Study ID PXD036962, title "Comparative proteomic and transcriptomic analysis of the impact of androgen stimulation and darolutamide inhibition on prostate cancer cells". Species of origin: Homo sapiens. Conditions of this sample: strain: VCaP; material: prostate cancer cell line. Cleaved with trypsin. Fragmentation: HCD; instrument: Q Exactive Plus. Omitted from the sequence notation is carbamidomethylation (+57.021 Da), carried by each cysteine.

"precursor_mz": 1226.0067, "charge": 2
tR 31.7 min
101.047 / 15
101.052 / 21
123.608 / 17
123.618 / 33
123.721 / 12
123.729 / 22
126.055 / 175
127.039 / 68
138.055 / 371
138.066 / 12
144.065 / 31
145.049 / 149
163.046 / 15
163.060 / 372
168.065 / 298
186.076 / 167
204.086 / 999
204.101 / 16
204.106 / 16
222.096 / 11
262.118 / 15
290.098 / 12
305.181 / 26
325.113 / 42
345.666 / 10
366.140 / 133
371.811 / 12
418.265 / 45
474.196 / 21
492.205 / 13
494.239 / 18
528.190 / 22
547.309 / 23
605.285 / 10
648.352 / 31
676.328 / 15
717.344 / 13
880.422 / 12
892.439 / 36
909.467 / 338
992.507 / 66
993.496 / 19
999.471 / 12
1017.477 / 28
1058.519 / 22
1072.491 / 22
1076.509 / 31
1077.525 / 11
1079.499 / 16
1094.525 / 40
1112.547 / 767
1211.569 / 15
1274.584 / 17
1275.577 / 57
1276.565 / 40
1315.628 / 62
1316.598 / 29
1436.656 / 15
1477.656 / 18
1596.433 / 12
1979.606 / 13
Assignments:
305.181 y3 +ASK
418.265 y4 +I
547.309 y5 +E
648.352 y6 +T
262.118 b2 +NF
492.205 b4 +TE
605.285 b5 +I
676.328 b6 +A
474.196 b4-H2O
138.055 HexNAc fragment
144.065 HexNAc fragment
168.065 HexNAc-2H2O
186.076 HexNAc-H2O
204.086 HexNAc
366.140 HexHexNAc
528.190 Hex2HexNAc
909.467 Y0
1112.547 Y1
1315.628 Y2
1477.656 Y3
Top candidate: N[Glycan:HexNAc2Hex7]FTEIASK at M+1
Confidence: 0.90
Mods: an N-glycan of composition HexNAc2Hex7 on N1 | Chemical formula: C98H160N12O59 | Share of listed intensity explained: 68% | Backbone bonds with an ion: 5 of 7 | Measured neutral mass: 2449.999 Da (M+1 peak) | Residues whose order the peaks leave open: N1-F2, S7-K8